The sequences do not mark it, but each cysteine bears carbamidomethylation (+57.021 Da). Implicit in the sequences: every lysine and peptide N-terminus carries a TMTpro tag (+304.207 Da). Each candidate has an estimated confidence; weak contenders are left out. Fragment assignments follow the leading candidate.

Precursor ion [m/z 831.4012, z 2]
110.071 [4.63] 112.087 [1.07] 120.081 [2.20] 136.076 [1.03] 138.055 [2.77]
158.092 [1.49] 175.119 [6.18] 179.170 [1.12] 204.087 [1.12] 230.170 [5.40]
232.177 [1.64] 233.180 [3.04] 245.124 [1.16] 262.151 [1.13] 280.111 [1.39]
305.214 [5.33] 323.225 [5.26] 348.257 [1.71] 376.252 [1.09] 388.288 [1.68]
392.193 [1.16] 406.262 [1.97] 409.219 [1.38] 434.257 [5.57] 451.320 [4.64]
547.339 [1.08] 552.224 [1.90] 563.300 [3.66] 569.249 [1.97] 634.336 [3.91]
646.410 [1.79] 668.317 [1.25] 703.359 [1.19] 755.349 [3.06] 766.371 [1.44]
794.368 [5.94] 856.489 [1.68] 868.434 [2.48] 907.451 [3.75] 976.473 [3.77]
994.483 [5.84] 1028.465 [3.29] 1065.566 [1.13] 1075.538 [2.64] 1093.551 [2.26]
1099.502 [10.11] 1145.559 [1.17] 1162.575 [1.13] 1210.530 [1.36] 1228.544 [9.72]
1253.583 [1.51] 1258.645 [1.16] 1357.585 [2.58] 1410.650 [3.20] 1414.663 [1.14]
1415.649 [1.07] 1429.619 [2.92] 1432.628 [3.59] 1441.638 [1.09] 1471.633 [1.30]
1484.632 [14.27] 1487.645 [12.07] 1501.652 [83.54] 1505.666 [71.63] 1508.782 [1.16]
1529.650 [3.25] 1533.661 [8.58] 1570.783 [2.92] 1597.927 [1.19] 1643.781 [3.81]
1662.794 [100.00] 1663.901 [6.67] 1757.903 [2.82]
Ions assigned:
112.087 → immonium R-NH3
120.081 → immonium F
158.092 → y1-NH3
175.119 → y1
245.124 → y2-NH3
262.151 → y2
305.214 → tag ion
392.193 → y3-NH3
406.262 → a1
409.219 → y3
434.257 → b1
552.224 → y4-NH3
563.300 → b2
569.249 → y4
634.336 → b3
668.317 → y5
755.349 → y6
766.371 → a4
794.368 → b4
868.434 → y7
907.451 → b5
976.473 → b6-H2O
994.483 → b6
1028.465 → y8
1075.538 → b7-H2O
1093.551 → b7
1099.502 → y9
1210.530 → y10-H2O
1228.544 → y10
1253.583 → b8
Match: EEACLSVCFSR (very strong)
Chemical formula: C63[13C]7H113N17[15N]2O23S2; Calculated mass: 1660.7874 Da; Error: +0.3 ppm; Cleavages seen: 10 of 10; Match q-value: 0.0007; Measured neutral mass: 1660.788 Da

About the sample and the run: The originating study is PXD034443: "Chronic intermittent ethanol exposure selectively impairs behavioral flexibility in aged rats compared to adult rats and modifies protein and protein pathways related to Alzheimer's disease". organism=Rattus norvegicus. Experimental condition: material: hippocampus; time: aged (70 weeks old at start); tmt mix: ethanol gavage and water gavage rats; fraction: 18. Enzyme used for proteolysis: trypsin. Acquired on Q Exactive HF.